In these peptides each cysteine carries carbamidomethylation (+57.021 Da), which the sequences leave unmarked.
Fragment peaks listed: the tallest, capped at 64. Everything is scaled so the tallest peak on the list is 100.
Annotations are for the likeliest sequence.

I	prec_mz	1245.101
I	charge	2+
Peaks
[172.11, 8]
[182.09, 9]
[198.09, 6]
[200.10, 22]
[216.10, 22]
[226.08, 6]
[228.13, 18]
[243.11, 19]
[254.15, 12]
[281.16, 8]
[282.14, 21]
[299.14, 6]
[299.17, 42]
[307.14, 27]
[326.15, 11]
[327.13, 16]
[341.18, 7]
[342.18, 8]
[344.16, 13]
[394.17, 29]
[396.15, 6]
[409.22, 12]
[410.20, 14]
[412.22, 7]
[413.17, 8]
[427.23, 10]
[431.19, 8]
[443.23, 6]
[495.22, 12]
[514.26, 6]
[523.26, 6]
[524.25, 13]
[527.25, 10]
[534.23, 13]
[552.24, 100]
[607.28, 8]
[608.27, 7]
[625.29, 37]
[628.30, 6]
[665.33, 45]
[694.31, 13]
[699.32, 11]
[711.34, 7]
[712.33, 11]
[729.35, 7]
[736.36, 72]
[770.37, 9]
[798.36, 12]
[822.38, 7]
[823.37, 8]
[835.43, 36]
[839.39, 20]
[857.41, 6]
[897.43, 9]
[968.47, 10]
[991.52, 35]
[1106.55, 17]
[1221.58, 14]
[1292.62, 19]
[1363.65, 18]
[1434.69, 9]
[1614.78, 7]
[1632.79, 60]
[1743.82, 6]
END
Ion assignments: 307.14 = y2 +CK, 394.17 = y3 +S, 495.22 = y4 +T, 552.24 = y5 +G, 665.33 = y6 +I, 736.36 = y7 +A, 835.43 = y8 +V, 991.52 = y10 +GV, 1106.55 = y11 +D, 1221.58 = y12 +D, 1292.62 = y13 +A, 1363.65 = y14 +A, 1434.69 = y15 +A, 1632.79 = y17 +PT, 200.10 = b2 +QA, 299.17 = b3 +V, 427.23 = b4 +Q, 729.35 = b7 +NTS, 857.41 = b8 +Q, 534.23 = y5-H2O, 1614.78 = y17-H2O, 1743.82 = y18-NH3, 182.09 = b2-H2O, 281.16 = b3-H2O, 282.14 = b3-NH3, 409.22 = b4-H2O, 410.20 = b4-NH3, 523.26 = b5-H2O, 524.25 = b5-NH3, 625.29 = b6-NH3, 711.34 = b7-H2O, 712.33 = b7-NH3, 839.39 = b8-H2O, 172.11 = a2, 198.09 = internal NT-H2O, 216.10 = internal NT, 228.13 = internal VQ, 243.11 = internal QN, 326.15 = internal QNT-H2O, 341.18 = internal PTAA, 342.18 = internal VQN, 344.16 = internal QNT, 412.22 = internal PTAAA, 431.19 = internal QNTS, 443.23 = internal VQNT, 527.25 = internal PTAAAD
Best hit: QAVQNTSQPTAAADDGVVAIGTSCK
How sure: very high
Other possibilities: none
Chemical formula: C101H169N31O40S; Calculated monoisotopic mass: 2488.1864 Da; Intensity explained: 85%; Bond coverage: 18 of 24; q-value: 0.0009; Measured neutral mass: 2488.187 Da

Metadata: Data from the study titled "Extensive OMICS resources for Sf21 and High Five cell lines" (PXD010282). The study's record names Spodoptera frugiperda and Trichoplusia ni. Experimental condition: strain: Sf21; material: cells; extract: tryptic peptides, high pH reversed-phase prefractionated; method: MaxQuant Andromeda peak list, HCD FTMS. The peptides result from digestion with trypsin. Fragment peaks have been charge-reduced to 1+ wherever their charge could be determined.